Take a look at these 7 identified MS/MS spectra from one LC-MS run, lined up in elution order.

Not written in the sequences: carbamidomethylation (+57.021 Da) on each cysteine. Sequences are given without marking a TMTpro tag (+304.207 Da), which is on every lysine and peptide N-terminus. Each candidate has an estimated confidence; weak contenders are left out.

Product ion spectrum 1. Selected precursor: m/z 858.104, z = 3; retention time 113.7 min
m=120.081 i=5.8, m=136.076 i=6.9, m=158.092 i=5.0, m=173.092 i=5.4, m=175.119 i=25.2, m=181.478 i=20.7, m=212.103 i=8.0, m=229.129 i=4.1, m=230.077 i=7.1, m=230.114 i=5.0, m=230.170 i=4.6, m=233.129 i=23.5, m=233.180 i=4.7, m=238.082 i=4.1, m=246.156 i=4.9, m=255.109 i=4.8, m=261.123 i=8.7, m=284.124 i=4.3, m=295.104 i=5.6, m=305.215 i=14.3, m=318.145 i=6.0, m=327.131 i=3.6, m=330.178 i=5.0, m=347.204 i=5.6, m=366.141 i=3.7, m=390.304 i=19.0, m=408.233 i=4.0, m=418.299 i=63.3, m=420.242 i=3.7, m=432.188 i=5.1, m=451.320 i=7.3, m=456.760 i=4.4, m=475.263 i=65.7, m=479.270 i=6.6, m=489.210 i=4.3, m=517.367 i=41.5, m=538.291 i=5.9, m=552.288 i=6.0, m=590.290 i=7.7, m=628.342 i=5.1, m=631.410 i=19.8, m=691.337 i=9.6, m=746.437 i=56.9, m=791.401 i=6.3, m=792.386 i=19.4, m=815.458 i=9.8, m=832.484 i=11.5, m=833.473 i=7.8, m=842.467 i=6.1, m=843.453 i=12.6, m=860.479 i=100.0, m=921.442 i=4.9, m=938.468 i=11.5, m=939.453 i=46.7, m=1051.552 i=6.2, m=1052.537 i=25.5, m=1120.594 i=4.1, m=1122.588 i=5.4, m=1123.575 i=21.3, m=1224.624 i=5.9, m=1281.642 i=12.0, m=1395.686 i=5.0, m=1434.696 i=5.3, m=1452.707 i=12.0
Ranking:
- IVNDNPYGNGTAIFTTN[Deamidated]GATAR: very high
Modifications: deamidation on N17 | Chemical formula: C105[13C]7H175N29[15N]2O38 | Calculated monoisotopic mass: 2571.2890 Da | Intensity explained: 84% | Stretches of unproven order: P6-Y7, G18-A19
Marked peaks:
- 120.081: Imm-F
- 136.076: Imm-Y
- 158.092: y1-NH3
- 173.092: internal TA
- 175.119: y1
- 212.103: internal NP
- 229.129: y2-NH3
- 230.077: internal ND
- 230.114: internal GTA
- 233.129: internal PY-CO
- 246.156: y2
- 261.123: internal PY
- 305.215: cleaved tag
- 318.145: internal PYG
- 327.131: internal DNP
- 330.178: y3-NH3
- 347.204: y3
- 390.304: a1
- 418.299: b1
- 432.188: internal NPYG
- 475.263: y5
- 489.210: internal PYGNG
- 517.367: b2
- 590.290: y6
- 631.410: b3
- 691.337: y7
- 746.437: b4
- 792.386: y8
- 832.484: a5
- 842.467: b5-H2O
- 843.453: b5-NH3
- 860.479: b5
- 921.442: y9-H2O
- 939.453: y9
- 1052.537: y10
- 1120.594: b7
- 1123.575: y11
- 1224.624: y12
- 1281.642: y13
- 1395.686: y14
- 1434.696: y15-H2O
- 1452.707: y15

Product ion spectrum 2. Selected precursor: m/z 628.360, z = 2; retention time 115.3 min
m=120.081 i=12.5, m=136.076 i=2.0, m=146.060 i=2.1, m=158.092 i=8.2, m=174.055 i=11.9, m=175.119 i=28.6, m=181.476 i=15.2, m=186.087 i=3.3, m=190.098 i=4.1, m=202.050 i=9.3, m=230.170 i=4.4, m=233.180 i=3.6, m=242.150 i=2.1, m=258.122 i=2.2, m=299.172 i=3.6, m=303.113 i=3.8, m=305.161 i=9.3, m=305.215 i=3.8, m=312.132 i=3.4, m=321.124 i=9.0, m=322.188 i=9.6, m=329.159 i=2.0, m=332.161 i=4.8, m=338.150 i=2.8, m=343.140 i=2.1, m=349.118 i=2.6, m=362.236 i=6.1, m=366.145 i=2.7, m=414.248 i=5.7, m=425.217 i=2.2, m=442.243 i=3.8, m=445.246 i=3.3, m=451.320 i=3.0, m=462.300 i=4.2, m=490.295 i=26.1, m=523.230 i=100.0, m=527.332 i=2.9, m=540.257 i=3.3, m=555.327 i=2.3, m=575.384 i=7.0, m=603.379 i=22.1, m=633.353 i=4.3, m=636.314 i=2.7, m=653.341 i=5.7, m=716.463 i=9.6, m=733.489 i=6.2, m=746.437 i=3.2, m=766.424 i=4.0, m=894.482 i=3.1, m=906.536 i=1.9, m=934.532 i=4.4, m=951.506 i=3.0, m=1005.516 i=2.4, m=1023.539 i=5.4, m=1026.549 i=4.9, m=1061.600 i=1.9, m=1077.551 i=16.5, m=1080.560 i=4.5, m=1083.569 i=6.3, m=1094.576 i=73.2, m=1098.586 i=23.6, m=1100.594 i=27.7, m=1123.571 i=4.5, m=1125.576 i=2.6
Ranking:
- GQILW[Dioxidation]FR: high
Modifications: dioxidation on W5 | Chemical formula: C53[13C]7H91N13[15N]2O14 | Calculated monoisotopic mass: 1254.7045 Da | Intensity explained: 49% | Stretches of unproven order: none
Marked peaks:
- 120.081: Imm-F
- 158.092: y1-NH3
- 175.119: y1
- 242.150: internal QI
- 305.161: y2-NH3
- 305.215: cleaved tag
- 322.188: y2
- 332.161: internal LW[Dioxidation]
- 338.150: internal W[Dioxidation]F-CO
- 362.236: b1
- 366.145: internal W[Dioxidation]F
- 445.246: internal ILW[Dioxidation]
- 462.300: a2
- 490.295: b2
- 523.230: y3-NH3
- 540.257: y3
- 575.384: a3
- 603.379: b3
- 636.314: y4-NH3
- 653.341: y4
- 716.463: b4
- 766.424: y5
- 894.482: y6
- 906.536: a5
- 934.532: b5

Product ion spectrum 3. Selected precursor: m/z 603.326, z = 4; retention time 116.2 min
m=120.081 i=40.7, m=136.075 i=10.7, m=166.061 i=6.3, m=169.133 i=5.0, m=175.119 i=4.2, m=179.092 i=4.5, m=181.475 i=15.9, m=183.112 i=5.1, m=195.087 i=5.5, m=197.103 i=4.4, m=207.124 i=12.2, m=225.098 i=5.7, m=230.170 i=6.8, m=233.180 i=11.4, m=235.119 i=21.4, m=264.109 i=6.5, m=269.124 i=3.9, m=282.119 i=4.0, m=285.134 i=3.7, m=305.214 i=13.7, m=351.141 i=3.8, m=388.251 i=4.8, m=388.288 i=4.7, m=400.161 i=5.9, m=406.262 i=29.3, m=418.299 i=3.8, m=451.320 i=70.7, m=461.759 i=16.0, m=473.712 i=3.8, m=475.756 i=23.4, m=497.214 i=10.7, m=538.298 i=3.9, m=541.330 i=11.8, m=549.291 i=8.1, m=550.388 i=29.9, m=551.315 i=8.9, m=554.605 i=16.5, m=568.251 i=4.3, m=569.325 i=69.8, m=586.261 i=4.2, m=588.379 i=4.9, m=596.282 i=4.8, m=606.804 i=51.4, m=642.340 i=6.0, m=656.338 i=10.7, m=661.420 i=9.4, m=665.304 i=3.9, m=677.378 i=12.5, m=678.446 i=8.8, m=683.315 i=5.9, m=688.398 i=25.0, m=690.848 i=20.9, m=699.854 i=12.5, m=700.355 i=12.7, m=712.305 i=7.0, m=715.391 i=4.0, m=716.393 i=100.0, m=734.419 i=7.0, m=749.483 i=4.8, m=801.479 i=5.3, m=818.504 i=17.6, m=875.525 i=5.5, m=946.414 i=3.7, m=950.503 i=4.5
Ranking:
- TYFPHFDVSHGS[Dehydrated]AQVK: high
Modifications: dehydration on S12 | Chemical formula: C100[13C]14H166N24[15N]4O29 | Calculated monoisotopic mass: 2409.2727 Da | Intensity explained: 82% | Stretches of unproven order: P4-H5
Marked peaks:
- 120.081: Imm-F
- 136.075: Imm-Y
- 195.087: internal HG
- 197.103: internal SH-CO
- 207.124: internal PH-CO
- 225.098: internal SH
- 235.119: internal PH
- 264.109: internal HGS[Dehydrated]
- 269.124: internal S[Dehydrated]AQ
- 282.119: internal SHG
- 285.134: internal HF
- 305.214: cleaved tag
- 351.141: internal SHGS[Dehydrated]
- 400.161: internal HFD
- 406.262: b1
- 451.320: y1
- 475.756: b5 2+
- 497.214: internal PHFD
- 541.330: a2
- 549.291: b6 2+
- 550.388: y2
- 551.315: b2-H2O
- 554.605: b12 3+
- 569.325: b2
- 596.282: internal PHFDV
- 606.804: b7 2+
- 656.338: b8 2+
- 661.420: y3-NH3
- 678.446: y3
- 683.315: internal PHFDVS
- 688.398: a3
- 690.848: b9-H2O 2+
- 699.854: b9 2+
- 700.355: b9 2+ iso1
- 716.393: b3
- 749.483: y4
- 801.479: y5-NH3
- 818.504: y5
- 875.525: y6
- 950.503: b5

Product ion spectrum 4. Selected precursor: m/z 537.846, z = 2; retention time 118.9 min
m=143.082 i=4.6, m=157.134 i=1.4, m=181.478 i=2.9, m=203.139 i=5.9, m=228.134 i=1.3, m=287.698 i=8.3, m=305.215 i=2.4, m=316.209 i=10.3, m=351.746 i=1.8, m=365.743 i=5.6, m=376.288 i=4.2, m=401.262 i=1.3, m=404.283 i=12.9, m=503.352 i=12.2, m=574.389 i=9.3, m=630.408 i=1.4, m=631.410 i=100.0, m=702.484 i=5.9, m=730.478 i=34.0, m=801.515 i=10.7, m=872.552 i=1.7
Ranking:
- VVAGVAAAL: very high
Modifications: only the fixed ones | Chemical formula: C43[13C]7H88N10[15N]2O13 | Calculated monoisotopic mass: 1073.6769 Da | Intensity explained: 86% | Termini: one end was not made by the enzyme | Stretches of unproven order: A8-L9
Marked peaks:
- 143.082: internal AA
- 203.139: y2
- 228.134: internal VAG
- 305.215: cleaved tag
- 376.288: a1
- 404.283: b1
- 503.352: b2
- 574.389: b3
- 631.410: b4
- 702.484: a5
- 730.478: b5
- 801.515: b6
- 872.552: b7

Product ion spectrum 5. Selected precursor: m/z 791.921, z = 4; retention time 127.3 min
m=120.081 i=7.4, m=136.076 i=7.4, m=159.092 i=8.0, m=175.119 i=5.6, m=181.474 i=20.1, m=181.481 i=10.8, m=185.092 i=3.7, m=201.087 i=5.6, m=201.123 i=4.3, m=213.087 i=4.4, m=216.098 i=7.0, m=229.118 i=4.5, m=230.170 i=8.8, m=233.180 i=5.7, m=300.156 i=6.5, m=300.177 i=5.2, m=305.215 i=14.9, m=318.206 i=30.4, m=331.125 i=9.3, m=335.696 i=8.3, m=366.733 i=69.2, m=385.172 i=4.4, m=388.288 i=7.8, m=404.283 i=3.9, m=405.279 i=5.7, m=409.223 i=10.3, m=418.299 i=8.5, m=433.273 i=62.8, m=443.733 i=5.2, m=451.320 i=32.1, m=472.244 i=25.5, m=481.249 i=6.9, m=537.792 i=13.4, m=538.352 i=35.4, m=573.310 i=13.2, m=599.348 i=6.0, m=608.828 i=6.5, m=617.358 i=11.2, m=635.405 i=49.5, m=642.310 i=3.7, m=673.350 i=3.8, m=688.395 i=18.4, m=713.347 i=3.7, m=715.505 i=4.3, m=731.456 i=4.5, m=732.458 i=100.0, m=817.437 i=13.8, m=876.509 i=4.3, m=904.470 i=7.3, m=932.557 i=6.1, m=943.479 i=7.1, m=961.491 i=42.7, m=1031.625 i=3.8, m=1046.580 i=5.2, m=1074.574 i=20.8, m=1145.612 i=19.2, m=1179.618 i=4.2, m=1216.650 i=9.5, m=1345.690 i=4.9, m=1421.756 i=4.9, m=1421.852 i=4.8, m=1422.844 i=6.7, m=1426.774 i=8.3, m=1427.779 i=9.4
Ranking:
- QPSAESGLAAETSAVSQDLEGVPPSK as its M+1 isotope: very high
Modifications: only the fixed ones | Chemical formula: C123[13C]14H225N31[15N]4O49 | Calculated monoisotopic mass: 3162.6541 Da | Intensity explained: 70% | Stretches of unproven order: P2-S3, T12-V22
Marked peaks:
- 185.092: internal PS
- 201.087: internal AE
- 201.123: internal DL-CO
- 216.098: internal SQ
- 229.118: internal DL
- 300.156: internal LEG
- 305.215: cleaved tag
- 318.206: y3 2+
- 331.125: internal SQD
- 366.733: y4 2+
- 385.172: internal PSAE
- 405.279: a1
- 433.273: b1
- 451.320: y1
- 538.352: y2
- 599.348: b3-H2O
- 617.358: b3
- 635.405: y3
- 688.395: b4
- 732.458: y4
- 817.437: b5
- 904.470: b6
- 943.479: b7-H2O
- 961.491: b7
- 1046.580: a8
- 1074.574: b8
- 1145.612: b9
- 1216.650: b10
- 1345.690: b11

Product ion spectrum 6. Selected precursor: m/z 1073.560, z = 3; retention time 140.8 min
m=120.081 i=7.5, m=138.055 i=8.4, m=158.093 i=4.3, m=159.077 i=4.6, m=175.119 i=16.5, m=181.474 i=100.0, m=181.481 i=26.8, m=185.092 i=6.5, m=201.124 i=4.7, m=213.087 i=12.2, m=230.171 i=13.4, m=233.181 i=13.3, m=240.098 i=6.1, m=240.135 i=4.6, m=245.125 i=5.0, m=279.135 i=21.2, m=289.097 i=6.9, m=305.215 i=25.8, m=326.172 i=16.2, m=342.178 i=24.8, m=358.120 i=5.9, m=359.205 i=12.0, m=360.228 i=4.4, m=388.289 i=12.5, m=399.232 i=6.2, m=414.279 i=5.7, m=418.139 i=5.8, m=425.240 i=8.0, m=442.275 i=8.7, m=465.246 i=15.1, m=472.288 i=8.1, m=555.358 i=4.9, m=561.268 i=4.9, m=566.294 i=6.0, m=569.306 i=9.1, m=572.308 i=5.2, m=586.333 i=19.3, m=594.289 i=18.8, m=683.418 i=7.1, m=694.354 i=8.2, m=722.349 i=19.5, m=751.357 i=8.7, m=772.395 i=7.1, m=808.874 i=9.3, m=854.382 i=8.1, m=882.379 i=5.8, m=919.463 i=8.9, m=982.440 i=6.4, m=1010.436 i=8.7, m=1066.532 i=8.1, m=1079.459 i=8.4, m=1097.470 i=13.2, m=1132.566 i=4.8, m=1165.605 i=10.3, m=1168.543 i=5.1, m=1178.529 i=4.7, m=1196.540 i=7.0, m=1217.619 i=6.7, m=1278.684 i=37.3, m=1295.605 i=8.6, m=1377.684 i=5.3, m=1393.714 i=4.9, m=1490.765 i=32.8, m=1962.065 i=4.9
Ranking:
- CEQCQSVVKPDIVFFGENLPSR as its M+1 isotope: very high
Modifications: only the fixed ones | Chemical formula: C129[13C]14H227N33[15N]4O42S2 | Calculated monoisotopic mass: 3216.6557 Da | Intensity explained: 60% | Stretches of unproven order: G16-E17, P20-S21
Marked peaks:
- 120.081: Imm-F
- 158.093: y1-NH3
- 175.119: y1
- 185.092: internal PS
- 213.087: internal PD
- 245.125: y2-NH3
- 289.097: internal QC
- 305.215: cleaved tag
- 326.172: internal PDI
- 342.178: y3-NH3
- 359.205: y3
- 360.228: internal IVF
- 418.139: internal EQC
- 425.240: internal PDIV
- 465.246: b1
- 472.288: y4
- 566.294: a2
- 569.306: y5-NH3
- 572.308: internal PDIVF
- 586.333: y5
- 594.289: b2
- 694.354: a3
- 722.349: b3
- 772.395: y7
- 854.382: a4
- 882.379: b4
- 919.463: y8
- 982.440: a5
- 1010.436: b5
- 1066.532: y9
- 1079.459: b6-H2O
- 1097.470: b6
- 1165.605: y10
- 1168.543: a7
- 1178.529: b7-H2O
- 1196.540: b7
- 1278.684: y11
- 1295.605: b8
- 1393.714: y12
- 1490.765: y13

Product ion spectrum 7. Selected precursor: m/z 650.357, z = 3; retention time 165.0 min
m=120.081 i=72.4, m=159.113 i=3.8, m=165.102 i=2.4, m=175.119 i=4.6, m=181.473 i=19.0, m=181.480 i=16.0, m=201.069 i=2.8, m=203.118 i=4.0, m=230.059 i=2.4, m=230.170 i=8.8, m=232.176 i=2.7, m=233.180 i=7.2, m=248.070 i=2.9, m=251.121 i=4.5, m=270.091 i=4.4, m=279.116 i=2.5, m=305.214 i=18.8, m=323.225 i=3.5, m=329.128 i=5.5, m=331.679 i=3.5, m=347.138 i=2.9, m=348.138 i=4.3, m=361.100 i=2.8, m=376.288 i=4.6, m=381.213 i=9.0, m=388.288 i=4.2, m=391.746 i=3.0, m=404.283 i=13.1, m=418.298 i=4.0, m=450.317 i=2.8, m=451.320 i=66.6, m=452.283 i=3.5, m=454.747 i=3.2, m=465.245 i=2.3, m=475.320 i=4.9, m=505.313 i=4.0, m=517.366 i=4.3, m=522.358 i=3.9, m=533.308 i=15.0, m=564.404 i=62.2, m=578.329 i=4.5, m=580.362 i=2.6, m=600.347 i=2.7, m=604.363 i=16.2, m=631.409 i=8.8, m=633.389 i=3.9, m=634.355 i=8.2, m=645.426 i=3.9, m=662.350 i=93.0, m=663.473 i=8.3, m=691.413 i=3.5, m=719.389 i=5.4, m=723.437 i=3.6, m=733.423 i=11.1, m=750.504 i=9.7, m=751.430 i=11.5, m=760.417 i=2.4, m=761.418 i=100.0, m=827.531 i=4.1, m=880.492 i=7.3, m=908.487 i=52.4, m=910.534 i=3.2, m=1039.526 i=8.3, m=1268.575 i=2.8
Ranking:
- PMEVFMCSVLK: very high
Modifications: only the fixed ones | Chemical formula: C75[13C]14H147N15[15N]4O22S3 | Calculated monoisotopic mass: 1948.0481 Da | Intensity explained: 71% | Stretches of unproven order: P1-M2
Marked peaks:
- 120.081: Imm-F
- 230.059: internal CS-H2O
- 248.070: internal CS
- 251.121: internal FM-CO
- 279.116: internal FM
- 305.214: cleaved tag
- 329.128: internal CSV-H2O
- 347.138: internal CSV
- 451.320: y1
- 505.313: a2
- 533.308: b2
- 564.404: y2
- 634.355: a3
- 662.350: b3
- 663.473: y3
- 733.423: a4
- 750.504: y4
- 761.418: b4
- 880.492: a5
- 908.487: b5
- 910.534: y5
- 1039.526: b6
- 1268.575: b8-H2O

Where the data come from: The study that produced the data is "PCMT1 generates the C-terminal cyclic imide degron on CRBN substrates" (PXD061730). Species listed for the study: Homo sapiens and Mus musculus. Sample conditions: run type: fraction series; material: hippocampus; tmt channels: wild type and Crbn knockout mice (4 each); fraction: 14. Proteins were cut into peptides with trypsin. Instrument: Orbitrap Eclipse; fragmentation: HCD.